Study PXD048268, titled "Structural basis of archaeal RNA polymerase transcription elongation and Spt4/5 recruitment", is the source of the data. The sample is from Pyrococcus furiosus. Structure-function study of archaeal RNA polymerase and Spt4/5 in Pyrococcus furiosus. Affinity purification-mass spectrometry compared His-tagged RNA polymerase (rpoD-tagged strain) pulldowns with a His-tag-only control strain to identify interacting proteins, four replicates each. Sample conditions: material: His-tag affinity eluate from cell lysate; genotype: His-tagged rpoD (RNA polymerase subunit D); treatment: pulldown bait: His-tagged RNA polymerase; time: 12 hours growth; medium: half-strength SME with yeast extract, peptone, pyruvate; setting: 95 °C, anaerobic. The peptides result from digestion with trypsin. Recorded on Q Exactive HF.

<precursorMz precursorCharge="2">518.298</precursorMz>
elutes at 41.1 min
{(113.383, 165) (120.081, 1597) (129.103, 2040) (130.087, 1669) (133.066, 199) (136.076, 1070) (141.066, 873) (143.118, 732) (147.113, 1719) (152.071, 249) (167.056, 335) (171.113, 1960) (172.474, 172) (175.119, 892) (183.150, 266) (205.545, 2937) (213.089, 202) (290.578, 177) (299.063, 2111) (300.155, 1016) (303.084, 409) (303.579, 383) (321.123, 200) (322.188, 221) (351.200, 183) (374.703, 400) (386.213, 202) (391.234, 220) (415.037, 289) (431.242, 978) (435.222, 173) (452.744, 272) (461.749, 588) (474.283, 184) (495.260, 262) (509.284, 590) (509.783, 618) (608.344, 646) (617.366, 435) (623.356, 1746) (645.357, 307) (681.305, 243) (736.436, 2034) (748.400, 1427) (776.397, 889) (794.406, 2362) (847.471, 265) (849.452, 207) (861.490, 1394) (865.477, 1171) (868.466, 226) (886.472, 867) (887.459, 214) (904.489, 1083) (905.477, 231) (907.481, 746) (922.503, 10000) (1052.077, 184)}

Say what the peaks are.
{"immonium Y": 136.076, "a2": 143.118, "b2": 171.113, "y1": 175.119, "b3": 300.155, "prec-H2O(2+)": 509.284, "prec-NH3(2+)": 509.783, "y5": 623.356, "y6": 736.436, "y7-H2O": 847.471, "y7": 865.477}

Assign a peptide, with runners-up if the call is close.
AVEITAYIR (confident)

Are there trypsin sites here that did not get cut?
The peptide contains none.

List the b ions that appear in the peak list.
b2 and b3.

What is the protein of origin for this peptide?
5-oxoprolinase subunit A (pxpA, Q8U1D7), residues 229 to 237.